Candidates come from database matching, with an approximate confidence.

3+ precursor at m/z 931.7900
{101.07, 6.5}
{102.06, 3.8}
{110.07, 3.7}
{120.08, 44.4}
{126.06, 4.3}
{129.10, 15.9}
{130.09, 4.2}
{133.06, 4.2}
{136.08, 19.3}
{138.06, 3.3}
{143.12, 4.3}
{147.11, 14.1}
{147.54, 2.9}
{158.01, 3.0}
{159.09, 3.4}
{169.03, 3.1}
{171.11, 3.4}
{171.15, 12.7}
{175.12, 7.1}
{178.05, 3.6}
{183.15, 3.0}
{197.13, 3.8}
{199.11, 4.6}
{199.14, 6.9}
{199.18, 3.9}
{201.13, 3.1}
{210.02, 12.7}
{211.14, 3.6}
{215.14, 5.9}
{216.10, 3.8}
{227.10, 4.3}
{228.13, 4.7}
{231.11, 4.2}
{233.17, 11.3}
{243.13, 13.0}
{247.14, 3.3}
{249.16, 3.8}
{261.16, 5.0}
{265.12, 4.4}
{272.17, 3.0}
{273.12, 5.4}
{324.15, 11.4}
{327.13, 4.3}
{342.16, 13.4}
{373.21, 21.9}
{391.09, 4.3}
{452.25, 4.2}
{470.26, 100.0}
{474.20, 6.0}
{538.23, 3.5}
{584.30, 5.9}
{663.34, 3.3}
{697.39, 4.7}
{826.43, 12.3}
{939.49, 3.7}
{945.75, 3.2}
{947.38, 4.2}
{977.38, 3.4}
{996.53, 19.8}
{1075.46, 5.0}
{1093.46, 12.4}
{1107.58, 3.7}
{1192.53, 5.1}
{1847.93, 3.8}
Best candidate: VVDC(+57.02)DQFTQVFLESQGIELNPPEK at M+1
Match confidence: strong
Alternatives: none found
Share of listed intensity explained: 72%
Protein's organism: Homo sapiens
Order not shown by the fragments: D3-C4, D5-Q9, F11-Q15, G16-I17, P22-E23
Fragment matches:
101.07 Imm-Q
102.06 Imm-E
120.08 Imm-F
129.10 y1-H2O
130.09 y1-NH3
143.12 internal GI-CO
147.11 y1
171.11 internal GI
171.15 a2
199.11 internal PE-CO
199.14 b2
215.14 internal LE-CO
227.10 internal PE
228.13 internal QV
233.17 internal FL-CO
243.13 internal LE
247.14 internal VF
261.16 internal FL
273.12 internal SQG
324.15 internal PPE
373.21 y3
391.09 internal DC(+57.02)D
452.25 y4-H2O
470.26 y4
474.20 b4
584.30 y5
697.39 y6
826.43 y7
996.53 y9
1075.46 b9-H2O
1093.46 b9
1107.58 y10-NH3
1192.53 b10

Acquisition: The sample derives from Homo sapiens. Conditions of this sample: material: ejaculated spermatozoa. The protein sample was treated with trypsin for digestion. Acquired with HCD fragmentation.